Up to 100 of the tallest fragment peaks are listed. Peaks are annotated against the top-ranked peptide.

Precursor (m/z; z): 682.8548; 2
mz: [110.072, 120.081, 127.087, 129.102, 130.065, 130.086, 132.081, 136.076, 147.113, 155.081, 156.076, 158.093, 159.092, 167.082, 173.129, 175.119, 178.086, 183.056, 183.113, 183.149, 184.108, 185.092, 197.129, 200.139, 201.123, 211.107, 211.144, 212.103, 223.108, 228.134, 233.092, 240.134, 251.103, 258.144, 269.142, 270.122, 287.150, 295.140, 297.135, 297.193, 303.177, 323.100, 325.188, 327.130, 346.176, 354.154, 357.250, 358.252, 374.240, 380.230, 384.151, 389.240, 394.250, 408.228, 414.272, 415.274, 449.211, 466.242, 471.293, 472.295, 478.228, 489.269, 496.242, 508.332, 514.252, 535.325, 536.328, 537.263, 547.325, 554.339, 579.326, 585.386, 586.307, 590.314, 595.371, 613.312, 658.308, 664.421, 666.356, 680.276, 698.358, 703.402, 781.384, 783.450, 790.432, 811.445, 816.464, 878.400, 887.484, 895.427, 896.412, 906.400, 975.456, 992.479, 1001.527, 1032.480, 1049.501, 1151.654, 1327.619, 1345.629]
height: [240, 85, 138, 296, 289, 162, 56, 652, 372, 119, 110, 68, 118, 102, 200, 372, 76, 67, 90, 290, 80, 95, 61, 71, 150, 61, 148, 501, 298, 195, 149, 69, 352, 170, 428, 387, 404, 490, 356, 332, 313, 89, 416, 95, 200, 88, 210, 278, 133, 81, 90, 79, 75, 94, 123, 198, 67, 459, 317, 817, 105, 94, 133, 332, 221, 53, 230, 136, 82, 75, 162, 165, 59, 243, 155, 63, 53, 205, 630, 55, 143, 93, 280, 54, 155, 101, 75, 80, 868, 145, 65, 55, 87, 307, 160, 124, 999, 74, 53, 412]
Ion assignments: {"y1 +K": 147.11, "y3 +VQ": 374.24, "y4 +D": 489.27, "y5 +T": 590.31, "y6 +I": 703.40, "y7 +S": 790.43, "y8 +P": 887.48, "y9 +N": 1001.53, "b2 +YS": 251.10, "b4 +IN": 478.23, "y1-H2O": 129.10, "y1-NH3": 130.09, "y2-NH3": 258.14, "b2-H2O": 233.09, "b3-H2O": 346.18, "a2": 223.11, "internal-INP": 325.19, "internal-PSITD": 514.25, "Imm-Y": 136.08}
Assignment: YSINPSITDVQK
How sure: confident, 99%
Precursor mass error: -2.4 ppm; Intensity explained: 25%; Bond coverage: 9 of 11; Source protein: Uncharacterized protein LOC118276612 (LOC118276612, A0A9R0DFM9); Residues: 1280-1291; Observed mass: 1363.695 Da; Residues whose order the peaks leave open: Y1-S2, V10-Q11

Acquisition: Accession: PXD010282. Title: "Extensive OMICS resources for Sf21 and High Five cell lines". Species listed for the study: Spodoptera frugiperda and Trichoplusia ni. Experimental condition: strain: Sf21; material: cells; extract: tryptic peptides, high pH reversed-phase prefractionated; method: MaxQuant Andromeda peak list, HCD FTMS. Cleavage enzyme: trypsin. Peaks come from MaxQuant's processed lists, in which most multiply charged fragments are given as 1+.